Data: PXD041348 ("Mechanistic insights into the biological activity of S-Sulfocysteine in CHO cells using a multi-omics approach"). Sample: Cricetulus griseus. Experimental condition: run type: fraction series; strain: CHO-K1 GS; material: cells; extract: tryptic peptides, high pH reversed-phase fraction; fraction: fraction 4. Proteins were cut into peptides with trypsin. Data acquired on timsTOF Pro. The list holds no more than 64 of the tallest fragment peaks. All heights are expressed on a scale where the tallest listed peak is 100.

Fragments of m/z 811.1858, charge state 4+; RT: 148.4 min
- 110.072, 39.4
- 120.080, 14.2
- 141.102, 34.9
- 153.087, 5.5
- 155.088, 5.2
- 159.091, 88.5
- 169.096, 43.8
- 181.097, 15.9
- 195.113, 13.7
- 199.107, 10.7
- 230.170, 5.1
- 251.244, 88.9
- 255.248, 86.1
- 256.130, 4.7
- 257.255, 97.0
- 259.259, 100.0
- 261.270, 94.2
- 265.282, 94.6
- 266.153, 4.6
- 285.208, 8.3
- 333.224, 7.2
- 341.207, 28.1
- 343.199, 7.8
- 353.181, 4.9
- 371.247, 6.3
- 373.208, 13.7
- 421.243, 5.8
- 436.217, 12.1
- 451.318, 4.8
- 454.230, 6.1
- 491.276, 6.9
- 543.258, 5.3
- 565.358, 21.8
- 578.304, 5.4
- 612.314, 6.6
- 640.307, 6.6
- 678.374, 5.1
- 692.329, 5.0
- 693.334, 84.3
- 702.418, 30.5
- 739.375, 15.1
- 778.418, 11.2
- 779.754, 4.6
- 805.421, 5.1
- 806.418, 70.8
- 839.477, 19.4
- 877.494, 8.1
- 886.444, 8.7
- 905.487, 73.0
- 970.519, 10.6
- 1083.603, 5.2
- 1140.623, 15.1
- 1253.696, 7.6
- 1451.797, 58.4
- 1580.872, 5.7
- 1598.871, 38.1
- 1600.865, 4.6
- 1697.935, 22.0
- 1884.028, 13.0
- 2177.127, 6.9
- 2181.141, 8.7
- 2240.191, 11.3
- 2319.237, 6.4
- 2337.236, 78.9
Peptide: (tmtpro)-ADSDIVPPASTWVFPTLGIMHHNK(tmtpro) (confidence 0.99)
PTMs: a TMTpro tag on the N-terminus and a TMTpro tag on K24; Matched intensity: 55%; Bond coverage: 18 of 23; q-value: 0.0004; Specificity: one end was not made by the enzyme
Matched peaks:
110.072	Imm-H
120.080	Imm-F
141.102	internal PA-CO
159.091	Imm-W
169.096	internal PA
181.097	internal PT-H2O
195.113	internal PP
199.107	internal PT
256.130	internal PAS
343.199	y3-NH3++
353.181	internal PPAS
451.318	y1
454.230	internal PPAST
491.276	b2
565.358	y2
578.304	b3
640.307	internal PPASTW
693.334	b4
702.418	y3
778.418	a5
779.754	y18+++
806.418	b5
839.477	y4
877.494	a6
905.487	b6
970.519	y5
1083.603	y6
1140.623	y7
1253.696	y8
1451.797	y10
1580.872	y11-H2O
1598.871	y11
1697.935	y12
1884.028	y13
2240.191	y17
2319.237	y18-H2O
2337.236	y18